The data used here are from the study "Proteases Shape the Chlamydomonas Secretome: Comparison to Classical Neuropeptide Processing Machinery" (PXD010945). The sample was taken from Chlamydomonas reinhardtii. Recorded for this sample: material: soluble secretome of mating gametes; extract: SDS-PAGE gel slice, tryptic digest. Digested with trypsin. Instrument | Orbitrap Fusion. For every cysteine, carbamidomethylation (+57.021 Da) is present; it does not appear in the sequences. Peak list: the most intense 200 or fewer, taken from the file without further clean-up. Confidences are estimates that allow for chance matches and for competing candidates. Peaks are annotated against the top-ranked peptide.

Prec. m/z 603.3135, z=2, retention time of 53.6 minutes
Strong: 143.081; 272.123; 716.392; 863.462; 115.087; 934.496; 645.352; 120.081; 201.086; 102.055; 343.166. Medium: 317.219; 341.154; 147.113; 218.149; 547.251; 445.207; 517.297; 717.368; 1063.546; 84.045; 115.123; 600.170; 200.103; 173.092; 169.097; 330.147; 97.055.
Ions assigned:
- 143.081: b2
- 272.123: b3
- 716.392: y7
- 863.462: y8
- 115.087: a2
- 934.496: y9
- 645.352: y6
- 120.081: immonium F
- 201.086: AE internal
- 102.055: immonium E
- 343.166: b4
- 317.219: y3
- 147.113: y1
- 218.149: y2
- 517.297: y5
- 1063.546: y10
- 84.045: immonium E-18
- 200.103: AQ internal
- 173.092: AE-28 internal
Candidates, best first:
* AAEAFAQAEVAK - confident, 99%
Modifications: none | Formula: C53H84N14O18 | Precursor error: +3.0 ppm | Explained intensity: 88% | Bond coverage: 9 of 11 | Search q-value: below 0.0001 | Observed mass: 1204.612 Da | Residues the ladder does not order: A8-E9